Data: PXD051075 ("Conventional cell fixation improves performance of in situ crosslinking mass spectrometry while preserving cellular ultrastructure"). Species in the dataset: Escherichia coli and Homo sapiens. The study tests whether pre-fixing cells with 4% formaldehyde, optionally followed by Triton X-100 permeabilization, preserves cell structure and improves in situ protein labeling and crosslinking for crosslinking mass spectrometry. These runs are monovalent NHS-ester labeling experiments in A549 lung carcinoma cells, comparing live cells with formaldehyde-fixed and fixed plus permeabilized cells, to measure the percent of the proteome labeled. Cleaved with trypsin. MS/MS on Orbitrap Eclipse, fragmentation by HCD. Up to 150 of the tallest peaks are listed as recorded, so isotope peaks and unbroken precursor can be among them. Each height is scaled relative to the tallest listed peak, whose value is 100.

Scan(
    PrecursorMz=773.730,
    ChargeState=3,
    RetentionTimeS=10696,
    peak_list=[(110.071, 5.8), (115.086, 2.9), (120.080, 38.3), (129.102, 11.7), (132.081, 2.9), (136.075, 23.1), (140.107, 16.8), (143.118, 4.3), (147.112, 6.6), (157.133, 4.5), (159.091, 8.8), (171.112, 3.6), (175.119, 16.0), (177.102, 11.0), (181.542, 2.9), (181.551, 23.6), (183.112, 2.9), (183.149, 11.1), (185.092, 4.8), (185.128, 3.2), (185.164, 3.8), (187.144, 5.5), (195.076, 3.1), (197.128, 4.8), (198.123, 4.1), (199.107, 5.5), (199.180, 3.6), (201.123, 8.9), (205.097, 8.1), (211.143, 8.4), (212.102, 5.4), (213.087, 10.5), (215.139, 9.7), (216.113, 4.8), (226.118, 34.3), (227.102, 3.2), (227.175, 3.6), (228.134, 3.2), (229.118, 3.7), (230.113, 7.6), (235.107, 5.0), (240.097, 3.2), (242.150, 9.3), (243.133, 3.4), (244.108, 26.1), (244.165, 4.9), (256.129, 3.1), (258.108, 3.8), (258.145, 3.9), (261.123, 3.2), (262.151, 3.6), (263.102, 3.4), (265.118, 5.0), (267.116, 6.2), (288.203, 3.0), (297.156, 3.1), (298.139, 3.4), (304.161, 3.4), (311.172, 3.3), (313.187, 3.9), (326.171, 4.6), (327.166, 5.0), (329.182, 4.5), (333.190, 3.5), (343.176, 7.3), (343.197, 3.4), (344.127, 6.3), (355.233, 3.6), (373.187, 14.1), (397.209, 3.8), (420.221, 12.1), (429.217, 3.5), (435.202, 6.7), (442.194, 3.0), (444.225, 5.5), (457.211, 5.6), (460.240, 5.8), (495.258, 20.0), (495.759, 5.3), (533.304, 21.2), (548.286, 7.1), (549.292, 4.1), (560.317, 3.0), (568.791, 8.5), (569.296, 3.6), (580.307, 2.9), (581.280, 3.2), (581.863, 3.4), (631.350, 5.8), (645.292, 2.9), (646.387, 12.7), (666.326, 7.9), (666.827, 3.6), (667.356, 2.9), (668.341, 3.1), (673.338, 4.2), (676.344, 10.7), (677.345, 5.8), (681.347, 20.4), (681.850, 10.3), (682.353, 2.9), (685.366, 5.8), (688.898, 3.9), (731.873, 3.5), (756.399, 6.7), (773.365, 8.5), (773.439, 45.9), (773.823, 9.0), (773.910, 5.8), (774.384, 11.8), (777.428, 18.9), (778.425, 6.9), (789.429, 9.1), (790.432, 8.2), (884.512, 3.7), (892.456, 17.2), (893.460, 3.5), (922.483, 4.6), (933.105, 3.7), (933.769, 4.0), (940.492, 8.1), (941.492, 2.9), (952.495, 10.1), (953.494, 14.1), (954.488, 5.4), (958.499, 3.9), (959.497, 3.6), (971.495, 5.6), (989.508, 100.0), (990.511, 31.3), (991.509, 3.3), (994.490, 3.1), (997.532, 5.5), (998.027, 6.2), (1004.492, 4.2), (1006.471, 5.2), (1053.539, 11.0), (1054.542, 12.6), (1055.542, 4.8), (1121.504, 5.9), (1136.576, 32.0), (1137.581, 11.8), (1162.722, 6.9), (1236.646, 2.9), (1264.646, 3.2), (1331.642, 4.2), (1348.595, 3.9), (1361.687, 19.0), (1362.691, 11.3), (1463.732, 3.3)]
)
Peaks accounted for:
175.119 y1 +R
262.151 y2 +S
333.190 y3 +A
420.221 y4 +S
533.304 y5 +L
646.387 y6 +I
777.428 y7 +M
892.456 y8 +D
989.508 y9 +P
495.258 y9^2+
1136.576 y10 +F
568.791 y10^2+
1264.646 y11 +Q
1361.687 y12 +P
681.347 y12^2+
731.873 y13^2+ +T
244.108 b2 +GW
343.176 b3 +V
444.225 b4 +T
685.366 b6 +QI
756.399 b7 +A
958.499 b9 +TT
971.495 y9-H2O
667.356 b6-H2O
668.341 b6-NH3
940.492 b9-H2O
216.113 a2
157.133 IA-CO internal
171.112 TP-CO internal
183.112 VT-H2O internal
185.092 PD-CO internal
185.128 IA internal
198.123 PQ-CO internal
199.107 TP internal
199.180 IL-CO internal
201.123 VT internal
212.102 TQ-H2O internal
213.087 PD internal
226.118 PQ internal
227.175 IL internal
230.113 TQ internal
242.150 QI internal
311.172 VTQ-H2O internal
313.187 QIA internal
327.166 TPQ internal
329.182 VTQ internal
343.197 TQI internal
344.127 PDM internal
373.187 PQF internal
457.211 PDMI internal
120.080 F immonium
159.091 W immonium
495.759 y9^2+ isotope
569.296 y10^2+ isotope
681.850 y12^2+ isotope
682.353 y12^2+ 2nd isotope
778.425 y7 isotope
893.460 y8 isotope
941.492 b9-H2O isotope
959.497 b9 isotope
990.511 y9 isotope
991.509 y9 2nd isotope
1137.581 y10 isotope
1362.691 y12 isotope
Interpretation: GWVTQIATTPQFPDMILSASR (prob. 99%)
Mods: none | Formula: C104H163N27O31S | Monoisotopic mass: 2318.1729 Da | Share of listed intensity explained: 55% | Bond coverage: 18 of 20 | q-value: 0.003 | Source protein: Small ribosomal subunit protein RACK1 (RACK1, P63244) | Residues: 16-36 | Precursor neutral mass: 2318.168 Da